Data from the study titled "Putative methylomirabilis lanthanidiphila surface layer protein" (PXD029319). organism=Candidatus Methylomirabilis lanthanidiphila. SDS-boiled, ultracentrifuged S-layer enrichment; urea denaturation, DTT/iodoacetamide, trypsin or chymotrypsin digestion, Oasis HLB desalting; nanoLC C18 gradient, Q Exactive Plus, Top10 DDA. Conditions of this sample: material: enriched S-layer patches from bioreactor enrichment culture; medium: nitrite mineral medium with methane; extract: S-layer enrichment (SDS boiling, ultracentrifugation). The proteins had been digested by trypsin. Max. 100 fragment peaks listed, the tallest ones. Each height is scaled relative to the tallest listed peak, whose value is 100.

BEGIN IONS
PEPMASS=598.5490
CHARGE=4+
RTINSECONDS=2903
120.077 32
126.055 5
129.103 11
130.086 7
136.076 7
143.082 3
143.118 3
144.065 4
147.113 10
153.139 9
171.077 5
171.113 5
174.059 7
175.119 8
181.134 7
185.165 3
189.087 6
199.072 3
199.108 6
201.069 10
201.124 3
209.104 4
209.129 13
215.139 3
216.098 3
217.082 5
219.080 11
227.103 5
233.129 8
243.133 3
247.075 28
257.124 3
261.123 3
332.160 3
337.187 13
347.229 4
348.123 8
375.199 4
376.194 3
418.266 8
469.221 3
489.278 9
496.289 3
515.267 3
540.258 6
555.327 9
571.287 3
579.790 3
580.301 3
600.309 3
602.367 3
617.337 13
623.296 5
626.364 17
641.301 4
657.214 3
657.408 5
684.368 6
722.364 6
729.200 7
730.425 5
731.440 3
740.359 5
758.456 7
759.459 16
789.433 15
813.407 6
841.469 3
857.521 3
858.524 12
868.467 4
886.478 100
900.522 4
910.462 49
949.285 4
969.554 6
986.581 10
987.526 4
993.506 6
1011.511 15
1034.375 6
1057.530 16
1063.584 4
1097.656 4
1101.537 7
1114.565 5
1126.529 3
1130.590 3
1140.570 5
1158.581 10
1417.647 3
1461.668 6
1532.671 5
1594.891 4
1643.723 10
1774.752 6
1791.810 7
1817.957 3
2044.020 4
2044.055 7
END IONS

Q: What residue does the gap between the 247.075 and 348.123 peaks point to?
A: The gap is 101.048, which matches threonine (T), residue mass 101.048.

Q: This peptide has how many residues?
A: Peptide length = 21 residues.

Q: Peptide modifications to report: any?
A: No, none to report.

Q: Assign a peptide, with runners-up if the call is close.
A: MDTPELRPTTDFTPYAHATVK
Confidence: 0.99
Alternatives: none

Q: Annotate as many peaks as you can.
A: 129.103: y1-H2O; 130.086: y1-NH3; 136.076: immonium Y; 147.113: y1; 201.124: y4-NH3++; 219.080: a2; 247.075: b2; 332.160: internal PYA; 347.229: y3; 348.123: b3; 418.266: y4; 469.221: internal PYAH; 496.289: internal PELR; 540.258: internal PYAHA; 555.327: y5; 626.364: y6; 641.301: internal PYAHAT; 789.433: y7; 868.467: y8-H2O; 886.478: y8; 987.526: y9; 1817.957: y16; 2044.055: y18

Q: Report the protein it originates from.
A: Methane monooxygenase (MELA_02441, A0A564ZMG2), residues 262 to 282.

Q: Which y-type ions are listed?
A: y1, y3, y4, y5, y6, y7, y8, y9, y16 and y18.